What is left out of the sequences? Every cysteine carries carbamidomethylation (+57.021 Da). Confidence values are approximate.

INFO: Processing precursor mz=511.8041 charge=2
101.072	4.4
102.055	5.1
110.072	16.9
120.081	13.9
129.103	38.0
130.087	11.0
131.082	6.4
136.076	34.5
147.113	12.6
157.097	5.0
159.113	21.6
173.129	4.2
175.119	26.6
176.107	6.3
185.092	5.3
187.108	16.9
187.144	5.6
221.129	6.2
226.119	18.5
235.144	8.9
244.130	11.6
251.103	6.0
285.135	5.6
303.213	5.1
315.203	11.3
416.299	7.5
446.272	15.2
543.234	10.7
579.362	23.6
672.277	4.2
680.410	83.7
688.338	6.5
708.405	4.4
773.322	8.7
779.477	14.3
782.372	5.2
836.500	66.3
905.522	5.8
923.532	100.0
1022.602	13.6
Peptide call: VSGVTYLKR 0.99
Mods: none | Chemical formula: C46H79N13O13 | Calculated mass: 1021.5920 Da | Precursor mass error: +1.6 ppm | Bonds covered: 8 of 8 | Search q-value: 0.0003 | Protein: Glycerol-3-phosphate dehydrogenase [NAD(+)], glycosomal (GPD, P90593) | Location: 2-10 | Measured neutral mass: 1021.594 Da | Order taken from the database: none
Identified fragments:
101.072	4.4 <?>
102.055	5.1 <?>
110.072	16.9 <?>
120.081	13.9 <?>
129.103	38.0 <internal GV-CO>
130.087	11.0 <?>
131.082	6.4 <?>
136.076	34.5 <Y immonium>
147.113	12.6 <?>
157.097	5.0 <internal GV>
159.113	21.6 <a2>
173.129	4.2 <?>
175.119	26.6 <y1>
176.107	6.3 <?>
185.092	5.3 <?>
187.108	16.9 <b2>
187.144	5.6 <?>
221.129	6.2 <?>
226.119	18.5 <b3-H2O>
235.144	8.9 <?>
244.130	11.6 <b3>
251.103	6.0 <?>
285.135	5.6 <?>
303.213	5.1 <y2>
315.203	11.3 <?>
416.299	7.5 <y3>
446.272	15.2 <?>
543.234	10.7 <?>
579.362	23.6 <y4>
672.277	4.2 <?>
680.410	83.7 <y5>
688.338	6.5 <?>
708.405	4.4 <?>
773.322	8.7 <?>
779.477	14.3 <y6>
782.372	5.2 <?>
836.500	66.3 <y7>
905.522	5.8 <y8-H2O>
923.532	100.0 <y8>
1022.602	13.6 <prec>

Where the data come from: The sample is from Trypanosoma brucei. Conditions of this sample: material: cells; time: bloodstream form. Digestion of the proteins employed trypsin. Acquisition instrument: Q Exactive. Processing: isotope clusters collapsed and converted to charge 1; other peaks left as measured.